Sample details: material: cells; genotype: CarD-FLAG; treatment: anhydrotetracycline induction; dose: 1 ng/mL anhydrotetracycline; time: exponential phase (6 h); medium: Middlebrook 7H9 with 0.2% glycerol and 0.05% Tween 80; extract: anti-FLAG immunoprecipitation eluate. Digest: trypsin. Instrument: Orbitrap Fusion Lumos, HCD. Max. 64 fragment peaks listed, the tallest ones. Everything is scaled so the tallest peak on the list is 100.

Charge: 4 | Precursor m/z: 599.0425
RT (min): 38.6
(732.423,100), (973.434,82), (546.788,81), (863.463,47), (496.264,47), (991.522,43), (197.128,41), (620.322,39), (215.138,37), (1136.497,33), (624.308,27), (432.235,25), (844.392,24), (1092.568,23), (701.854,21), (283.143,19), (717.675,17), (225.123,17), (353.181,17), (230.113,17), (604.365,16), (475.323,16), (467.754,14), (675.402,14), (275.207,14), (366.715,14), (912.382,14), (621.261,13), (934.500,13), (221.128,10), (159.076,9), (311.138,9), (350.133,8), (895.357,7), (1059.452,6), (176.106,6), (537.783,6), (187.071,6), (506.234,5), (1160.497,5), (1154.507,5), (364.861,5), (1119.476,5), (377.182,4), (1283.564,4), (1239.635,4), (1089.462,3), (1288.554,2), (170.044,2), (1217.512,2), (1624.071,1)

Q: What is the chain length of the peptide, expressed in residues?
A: Peptide length = 21 residues.

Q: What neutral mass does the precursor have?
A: (m/z − 1.00728) × 4 = 2392.141 Da.

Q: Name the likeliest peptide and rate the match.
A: ELQDRYGEYFTGAMGAESIKK
Est. probability: 0.99
Next best: nothing close

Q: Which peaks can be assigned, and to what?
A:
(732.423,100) y7, (973.434,82) b8-H2O, (546.788,81) y11 2+, (863.463,47) y8, (496.264,47) y10 2+, (991.522,43) y10, (197.128,41) ?, (620.322,39) y12 2+, (215.138,37) a2, (1136.497,33) b9-H2O, (624.308,27) b5-H2O, (432.235,25) y8 2+, (844.392,24) b7-H2O, (1092.568,23) y11, (701.854,21) y13 2+, (283.143,19) internal YF-CO, (717.675,17) y19 3+, (225.123,17) b2-H2O, (353.181,17) b3-H2O, (230.113,17) internal TGA, (604.365,16) y5, (475.323,16) y4, (467.754,14) y9 2+, (675.402,14) y6, (275.207,14) y2, (366.715,14) y7 2+, (912.382,14) ?, (621.261,13) ?, (934.500,13) y9, (221.128,10) ?, (159.076,9) internal TG, (311.138,9) internal YF, (350.133,8) internal YGE, (895.357,7) ?, (1059.452,6) ?, (176.106,6) ?, (537.783,6) y11-H2O 2+, (187.071,6) internal GE, (506.234,5) internal RYGE, (1160.497,5) ?, (1154.507,5) b9, (364.861,5) y11 3+, (1119.476,5) ?, (377.182,4) internal FTGA, (1283.564,4) b10-H2O, (1239.635,4) y12, (1089.462,3) ?, (1288.554,2) ?, (170.044,2) ?, (1217.512,2) ?, (1624.071,1) ?

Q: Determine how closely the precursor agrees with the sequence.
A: Compared with the calculated m/z (599.0415), the error amounts to +1.7 ppm.

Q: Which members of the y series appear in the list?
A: y2, y4, y5, y6, y7, y8, y9, y10, y11, y12, y13 and y19.

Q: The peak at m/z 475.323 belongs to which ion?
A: The ion y4 gives the peak at m/z 475.323; it corresponds to the last 4 residues (SIKK), charge 1+.

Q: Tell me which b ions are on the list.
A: b9.